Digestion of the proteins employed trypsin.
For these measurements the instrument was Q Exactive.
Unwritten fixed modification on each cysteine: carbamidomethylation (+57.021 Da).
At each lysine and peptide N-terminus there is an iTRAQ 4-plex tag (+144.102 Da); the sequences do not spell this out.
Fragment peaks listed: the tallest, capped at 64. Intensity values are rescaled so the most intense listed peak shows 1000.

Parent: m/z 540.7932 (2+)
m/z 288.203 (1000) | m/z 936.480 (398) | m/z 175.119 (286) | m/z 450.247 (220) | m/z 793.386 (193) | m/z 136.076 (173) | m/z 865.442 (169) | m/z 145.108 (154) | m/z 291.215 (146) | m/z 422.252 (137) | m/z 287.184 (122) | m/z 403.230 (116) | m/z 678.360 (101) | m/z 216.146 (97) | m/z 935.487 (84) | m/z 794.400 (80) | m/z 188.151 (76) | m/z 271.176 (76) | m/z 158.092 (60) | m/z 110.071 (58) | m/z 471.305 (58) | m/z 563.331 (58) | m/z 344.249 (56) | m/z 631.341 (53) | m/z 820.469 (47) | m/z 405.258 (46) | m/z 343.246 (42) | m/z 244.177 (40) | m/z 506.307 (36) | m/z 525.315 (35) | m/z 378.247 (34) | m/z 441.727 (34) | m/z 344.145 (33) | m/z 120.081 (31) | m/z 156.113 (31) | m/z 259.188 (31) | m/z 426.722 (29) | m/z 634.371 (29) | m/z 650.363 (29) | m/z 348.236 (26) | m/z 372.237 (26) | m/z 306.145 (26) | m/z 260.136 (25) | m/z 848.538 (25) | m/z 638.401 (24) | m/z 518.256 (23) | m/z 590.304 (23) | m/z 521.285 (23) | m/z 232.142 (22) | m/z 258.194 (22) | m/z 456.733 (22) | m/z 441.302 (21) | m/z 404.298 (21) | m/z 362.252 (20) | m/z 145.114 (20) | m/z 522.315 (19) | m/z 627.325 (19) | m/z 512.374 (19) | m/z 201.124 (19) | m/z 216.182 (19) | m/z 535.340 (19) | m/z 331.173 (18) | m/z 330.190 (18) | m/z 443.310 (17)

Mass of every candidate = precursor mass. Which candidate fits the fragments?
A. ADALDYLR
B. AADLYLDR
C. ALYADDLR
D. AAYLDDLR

The answer is D, AAYLDDLR. How many b and y ions does each candidate match? 6 for A, 7 for B, 9 for C and 13 for D.

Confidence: 0.99
Identified fragments:
imm. Y 136.08
tag ion 145.11
y1-NH3 158.09
y1 175.12
a1 188.15
b1 216.15
a2 259.19
y2-NH3 271.18
b2 287.18
y2 288.20
internal-LDD 344.15
y3 403.23
a3 422.25
b3 450.25
y4 518.26
a4 535.34
b4 563.33
y5 631.34
a5 650.36
b5 678.36
b6 793.39
y6 794.40
y7 865.44